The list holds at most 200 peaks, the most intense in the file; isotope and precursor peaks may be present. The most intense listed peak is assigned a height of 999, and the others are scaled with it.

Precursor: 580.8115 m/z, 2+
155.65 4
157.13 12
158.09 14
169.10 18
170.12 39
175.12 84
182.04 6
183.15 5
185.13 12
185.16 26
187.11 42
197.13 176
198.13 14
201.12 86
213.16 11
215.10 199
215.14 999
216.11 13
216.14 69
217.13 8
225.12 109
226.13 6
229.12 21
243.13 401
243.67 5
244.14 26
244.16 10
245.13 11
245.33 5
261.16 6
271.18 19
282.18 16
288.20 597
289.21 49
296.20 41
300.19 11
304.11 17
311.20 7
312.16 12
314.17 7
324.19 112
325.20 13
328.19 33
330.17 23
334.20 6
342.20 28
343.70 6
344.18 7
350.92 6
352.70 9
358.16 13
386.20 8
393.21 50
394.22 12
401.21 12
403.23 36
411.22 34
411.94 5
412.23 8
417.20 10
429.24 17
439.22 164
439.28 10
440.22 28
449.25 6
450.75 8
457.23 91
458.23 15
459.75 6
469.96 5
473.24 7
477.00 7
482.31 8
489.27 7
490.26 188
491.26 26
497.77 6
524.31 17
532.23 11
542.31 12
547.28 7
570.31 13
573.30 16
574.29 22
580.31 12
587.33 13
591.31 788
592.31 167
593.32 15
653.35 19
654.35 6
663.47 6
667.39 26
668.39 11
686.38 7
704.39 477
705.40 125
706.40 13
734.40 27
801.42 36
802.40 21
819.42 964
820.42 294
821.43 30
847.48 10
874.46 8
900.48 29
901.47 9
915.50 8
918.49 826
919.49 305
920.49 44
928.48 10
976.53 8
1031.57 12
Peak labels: 175.12 y1 +R, 288.20 y2 +L, 403.23 y3 +D, 490.26 y4 +S, 591.31 y5 +T, 704.39 y6 +I, 352.70 y6(2+), 819.42 y7 +D, 918.49 y8 +V, 459.75 y8(2+), 1031.57 y9 +I, 243.13 b2 +EI, 342.20 b3 +V, 457.23 b4 +D, 570.31 b5 +I, 158.09 y1-NH3, 271.18 y2-NH3, 386.20 y3-NH3, 473.24 y4-NH3, 573.30 y5-H2O, 574.29 y5-NH3, 686.38 y6-H2O, 343.70 y6-H2O(2+), 802.40 y7-NH3, 401.21 y7-H2O(2+), 900.48 y8-H2O, 450.75 y8-H2O(2+), 225.12 b2-H2O, 324.19 b3-H2O, 439.22 b4-H2O, 653.35 b6-H2O, 215.14 a2, 429.24 a4, 542.31 a5, 185.16 internal IV-CO, 201.12 internal DI-CO, 213.16 internal IV, 229.12 internal DI, 304.11 internal TSD, 312.16 internal DIT-H2O, 328.19 internal IVD, 330.17 internal DIT, 417.20 internal DITS, 216.14 a2 isotope, 226.13 b2-H2O isotope, 244.14 b2 isotope, 289.21 y2 isotope, 325.20 b3-H2O isotope, 440.22 b4-H2O isotope, 458.23 b4 isotope, 491.26 y4 isotope, 592.31 y5 isotope, 593.32 y5 2nd isotope, 654.35 b6-H2O isotope, 705.40 y6 isotope, 706.40 y6 2nd isotope, 820.42 y7 isotope, 821.43 y7 2nd isotope, 919.49 y8 isotope, 920.49 y8 2nd isotope
Interpretation: EIVDITSDLR
Certainty: 0.99
Competing matches: n/a
Calculated monoisotopic mass: 1159.6085 Da
Mass error: -0.0 ppm
Intensity explained: 88%
Cleavages seen: 9 of 9
Protein: Uncharacterized protein aq_545 (aq_545, O66822)
Order taken from the database: none

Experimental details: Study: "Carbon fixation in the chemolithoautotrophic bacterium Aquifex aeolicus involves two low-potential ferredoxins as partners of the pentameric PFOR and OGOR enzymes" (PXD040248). Species sampled: Aquifex aeolicus. Experimental condition: strain: VF5; material: cells; medium: SME mineral medium with thiosulfate under H2/CO2; time: late exponential phase; extract: total protein extract (5% SDS), S-Trap digestion. The protease used was trypsin. Setup: Q Exactive, HCD.